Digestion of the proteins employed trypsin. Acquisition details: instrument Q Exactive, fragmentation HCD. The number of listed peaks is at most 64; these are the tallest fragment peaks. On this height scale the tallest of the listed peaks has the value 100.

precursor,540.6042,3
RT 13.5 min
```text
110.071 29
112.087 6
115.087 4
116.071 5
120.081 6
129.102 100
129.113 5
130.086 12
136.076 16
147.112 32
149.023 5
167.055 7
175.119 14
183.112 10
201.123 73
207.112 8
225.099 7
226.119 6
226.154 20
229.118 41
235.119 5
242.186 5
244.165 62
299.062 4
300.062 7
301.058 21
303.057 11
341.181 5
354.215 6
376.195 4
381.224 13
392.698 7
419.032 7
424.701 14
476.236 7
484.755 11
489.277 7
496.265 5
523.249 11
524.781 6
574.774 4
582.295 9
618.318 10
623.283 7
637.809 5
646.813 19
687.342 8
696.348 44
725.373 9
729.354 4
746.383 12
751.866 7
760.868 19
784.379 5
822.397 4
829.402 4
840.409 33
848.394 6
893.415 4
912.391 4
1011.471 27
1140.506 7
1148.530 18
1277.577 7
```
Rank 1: VEVEDRPEAVDHPK
ID confidence: 0.99
Formula: C69H110N20O25
Monoisotopic mass: 1618.7951 Da
Precursor error: -2.7 ppm
Explained intensity: 57%
Bond coverage: 8 of 13
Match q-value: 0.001
Fragment ions: 110.071 is imm H, 112.087 is imm R-NH3, 129.102 is y1-H2O+, 129.113 is imm R, 130.086 is y1-NH3+, 147.112 is y1+, 201.123 is a2+, 226.154 is y2-H2O+, 229.118 is b2+, 235.119 is int. HP, 244.165 is y2+, 381.224 is y3+, 524.781 is y9++, 582.295 is y10++, 637.809 is y11-H2O++, 646.813 is y11++, 687.342 is y12-H2O++, 696.348 is y12++, 751.866 is y13-H2O++, 760.868 is y13++